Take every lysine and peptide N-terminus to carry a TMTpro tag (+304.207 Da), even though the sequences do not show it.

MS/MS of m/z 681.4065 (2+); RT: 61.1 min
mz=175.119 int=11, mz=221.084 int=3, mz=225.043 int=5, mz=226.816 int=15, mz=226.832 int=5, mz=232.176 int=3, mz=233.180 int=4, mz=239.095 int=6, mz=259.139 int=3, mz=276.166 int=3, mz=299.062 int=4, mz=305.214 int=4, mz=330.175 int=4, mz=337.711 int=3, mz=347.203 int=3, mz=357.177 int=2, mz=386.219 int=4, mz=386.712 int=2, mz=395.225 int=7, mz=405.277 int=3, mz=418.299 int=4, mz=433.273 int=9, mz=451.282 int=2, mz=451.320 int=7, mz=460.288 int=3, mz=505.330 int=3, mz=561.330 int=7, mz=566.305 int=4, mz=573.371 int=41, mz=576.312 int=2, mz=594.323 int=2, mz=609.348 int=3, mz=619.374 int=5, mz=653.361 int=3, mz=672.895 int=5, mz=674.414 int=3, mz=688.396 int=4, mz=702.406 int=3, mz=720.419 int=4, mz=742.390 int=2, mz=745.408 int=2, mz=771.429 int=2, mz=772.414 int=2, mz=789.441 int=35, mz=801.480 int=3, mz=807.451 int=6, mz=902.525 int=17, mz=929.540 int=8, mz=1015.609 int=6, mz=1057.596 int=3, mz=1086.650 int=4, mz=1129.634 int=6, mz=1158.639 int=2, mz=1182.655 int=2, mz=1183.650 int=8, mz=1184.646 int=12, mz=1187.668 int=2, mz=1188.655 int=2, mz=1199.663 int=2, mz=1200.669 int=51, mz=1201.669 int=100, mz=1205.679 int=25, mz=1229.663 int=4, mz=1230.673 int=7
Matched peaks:
175.12 y1
276.17 y2
347.20 y3
460.29 y4
573.37 y5
688.40 y6
801.48 y7
929.54 y8
433.27 b1
561.33 b2
674.41 b3
789.44 b4
902.53 b5
1015.61 b6
1086.65 b7
259.14 y2-NH3
330.18 y3-NH3
771.43 b4-H2O
772.41 b4-NH3
405.28 a1
672.90 precursor-NH3(2+)
357.18 internal QLD
305.21 tag ion
Best match: QQLDLIATR (confident)
Mods: only the fixed ones
Chemical formula: C53[13C]7H105N15[15N]2O18
Theoretical neutral mass: 1360.7999 Da
Explained intensity: 35%
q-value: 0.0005
Observed mass: 1360.798 Da

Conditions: Digestion of the proteins employed trypsin. The instrument was Orbitrap Fusion Lumos.